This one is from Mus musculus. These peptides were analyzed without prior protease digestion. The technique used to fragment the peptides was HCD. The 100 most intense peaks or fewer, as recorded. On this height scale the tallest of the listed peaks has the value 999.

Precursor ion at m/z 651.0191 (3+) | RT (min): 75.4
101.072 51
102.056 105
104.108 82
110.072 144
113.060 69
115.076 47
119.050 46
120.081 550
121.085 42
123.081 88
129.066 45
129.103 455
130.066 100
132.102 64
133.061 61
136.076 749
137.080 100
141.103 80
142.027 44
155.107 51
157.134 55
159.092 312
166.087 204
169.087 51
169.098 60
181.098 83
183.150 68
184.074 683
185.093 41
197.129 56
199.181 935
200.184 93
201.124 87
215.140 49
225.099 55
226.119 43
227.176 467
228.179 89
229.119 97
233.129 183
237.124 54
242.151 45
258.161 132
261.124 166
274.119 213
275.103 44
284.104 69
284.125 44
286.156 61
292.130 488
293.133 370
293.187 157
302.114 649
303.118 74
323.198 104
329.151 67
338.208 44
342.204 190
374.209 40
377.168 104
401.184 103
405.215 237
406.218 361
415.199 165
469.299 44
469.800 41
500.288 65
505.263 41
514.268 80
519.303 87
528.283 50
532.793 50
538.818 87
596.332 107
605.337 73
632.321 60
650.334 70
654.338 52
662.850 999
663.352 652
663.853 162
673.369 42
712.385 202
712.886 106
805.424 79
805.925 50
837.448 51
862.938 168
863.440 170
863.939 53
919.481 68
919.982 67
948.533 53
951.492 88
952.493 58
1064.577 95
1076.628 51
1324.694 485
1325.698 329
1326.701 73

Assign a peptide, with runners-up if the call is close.
ILDWVPYINGKFKKDD
Confidence: 0.99

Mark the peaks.
120.081 [F immonium], 121.085 [F immonium+i], 136.076 [Y immonium], 137.080 [Y immonium+i], 159.092 [W immonium], 197.129 [internal-VP], 199.181 [a2], 200.184 [a2+i], 201.124 [internal-LD-CO], 227.176 [b2], 228.179 [b2+i], 229.119 [internal-LD], 233.129 [internal-PY-CO], 258.161 [internal-WV-CO], 261.124 [internal-PY], 274.119 [internal-DW-CO], 286.156 [internal-WV], 302.114 [internal-DW], 303.118 [internal-DW+i], 342.204 [b3], 374.209 [internal-PYI], 377.168 [y3], 401.184 [internal-DWV], 415.199 [internal-LDW], 500.288 [a4], 505.263 [y4], 514.268 [internal-LDWV], 528.283 [b4], 532.793 [y9^2], 654.338 [y11-NH3^2], 662.850 [y11^2], 663.352 [y11^2+i], 663.853 [y11^2+2i], 673.369 [internal-PYINGK], 712.385 [y12^2], 712.886 [y12^2+i], 805.424 [y13^2], 805.925 [y13^2+i], 837.448 [y7], 862.938 [y14^2], 863.440 [y14^2+i], 863.939 [y14^2+2i], 919.481 [y15^2], 919.982 [y15^2+i], 951.492 [y8], 952.493 [y8+i], 1064.577 [y9], 1324.694 [y11], 1325.698 [y11+i], 1326.701 [y11+2i]

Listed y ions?
y3, y4, y7, y8, y9, y11, y12, y13, y14 and y15.

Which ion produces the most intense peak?
The peak at m/z 662.850 belongs to y11^2, i.e. the last 11 residues (PYINGKFKKDD), charge 2+.

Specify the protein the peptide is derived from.
Cytochrome b-c1 complex subunit 10 (Uqcr11, Q9CPX8), residues 41 to 56.

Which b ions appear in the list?
b2, b3 and b4.